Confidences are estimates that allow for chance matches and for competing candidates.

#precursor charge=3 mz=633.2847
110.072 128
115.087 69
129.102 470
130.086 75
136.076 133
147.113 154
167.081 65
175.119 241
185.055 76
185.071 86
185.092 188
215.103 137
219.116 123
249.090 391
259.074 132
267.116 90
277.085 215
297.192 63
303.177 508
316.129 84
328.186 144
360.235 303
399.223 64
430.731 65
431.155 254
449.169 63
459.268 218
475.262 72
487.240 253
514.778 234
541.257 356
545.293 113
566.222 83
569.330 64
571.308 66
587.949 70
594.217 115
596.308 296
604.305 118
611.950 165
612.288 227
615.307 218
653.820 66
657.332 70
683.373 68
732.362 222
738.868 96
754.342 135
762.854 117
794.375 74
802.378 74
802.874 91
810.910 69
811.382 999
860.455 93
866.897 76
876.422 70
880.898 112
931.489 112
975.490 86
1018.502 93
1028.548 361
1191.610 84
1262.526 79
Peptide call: M(ox)EPW(diox)DYPAKQEDKGR - probable, 90%
Molecular formula: C81H120N22O29S
Calculated monoisotopic mass: 1896.8312 Da
Precursor error: +0.5 ppm
Intensity explained: 58%
Source protein: Small ribosomal subunit protein mS34 (MRPS34, P82930)
Location: 198-212
Precursor neutral mass: 1896.832 Da
Order not shown by the fragments: M1-E2, K13-G14
Annotation:
175.12,y1
360.24,y3
475.26,y4
604.31,y5
732.36,y6
860.46,y7
430.73,y7++
931.49,y8
1028.55,y9
514.78,y9++
1191.61,y10
596.31,y10++
653.82,y11++
762.85,y12++
811.38,y13++
541.26,y13+++
277.09,b2
754.34,y12-NH3++
802.38,y13-H2O++
802.87,y13-NH3++
866.90,y14-H2O++
259.07,b2-H2O
249.09,a2
611.95,p-CH4SO+++
297.19,int. PAK
316.13,int. PW(diox)
431.16,int. PW(diox)D
594.22,int. PW(diox)DY
136.08,imm(Y)
612.29,p-CH4SO+++ 13C

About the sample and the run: Source organism: Homo sapiens. Experimental condition: material: right atrium biopsy; clinical group: mitral valve regurgitation; fraction: 2. Proteolysis was carried out with trypsin. Acquisition details: instrument Q Exactive, fragmentation HCD.